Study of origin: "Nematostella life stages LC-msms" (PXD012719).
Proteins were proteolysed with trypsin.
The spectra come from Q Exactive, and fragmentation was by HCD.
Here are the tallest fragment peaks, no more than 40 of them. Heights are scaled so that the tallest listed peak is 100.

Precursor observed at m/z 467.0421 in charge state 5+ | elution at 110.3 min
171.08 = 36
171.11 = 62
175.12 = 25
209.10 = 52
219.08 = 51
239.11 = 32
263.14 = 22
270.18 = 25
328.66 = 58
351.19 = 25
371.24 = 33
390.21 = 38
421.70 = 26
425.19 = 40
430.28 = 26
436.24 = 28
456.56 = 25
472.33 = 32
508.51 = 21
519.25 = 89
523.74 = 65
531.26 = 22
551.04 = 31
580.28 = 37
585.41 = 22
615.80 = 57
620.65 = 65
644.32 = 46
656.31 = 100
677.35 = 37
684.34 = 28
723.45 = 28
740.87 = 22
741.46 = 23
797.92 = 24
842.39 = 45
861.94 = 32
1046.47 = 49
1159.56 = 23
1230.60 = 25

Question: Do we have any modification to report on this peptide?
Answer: Nope.

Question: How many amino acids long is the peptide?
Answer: Its length is 20 residues.

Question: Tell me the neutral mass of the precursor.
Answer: Using (m/z − 1.00728) × 5, the mass is 2330.174 Da.

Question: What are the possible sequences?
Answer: MGIVAHEILHALGFWHEQSR
Match confidence: confident, 99%

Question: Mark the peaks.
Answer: 656.31 [y5]; 519.25 [y4]; 523.74 [y8 2+]; 620.65 [y15 3+]; 171.11 [internal-GI]; 328.66 [y5 2+]; 615.80 [y10 2+]; 209.10 [internal-AH]; 1046.47 [y8]; 644.32 [y16 3+]; 842.39 [y6]; 390.21 [y3]; 677.35 [y17 3+]; 580.28 [y9 2+]; 861.94 [y14 2+]; 684.34 [y11 2+]; 421.70 [y6 2+]; 1230.60 [y10]; 270.18 [internal-GIV]; 175.12 [y1]; 456.56 [y11 3+]; 1159.56 [y9]; 740.87 [y12 2+]

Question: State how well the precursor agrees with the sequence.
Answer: Computed m/z 467.0421, giving -0.1 ppm error.

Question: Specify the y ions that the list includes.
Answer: y1, y3, y4, y5, y6, y8, y9, y10, y11, y12, y14, y15, y16 and y17.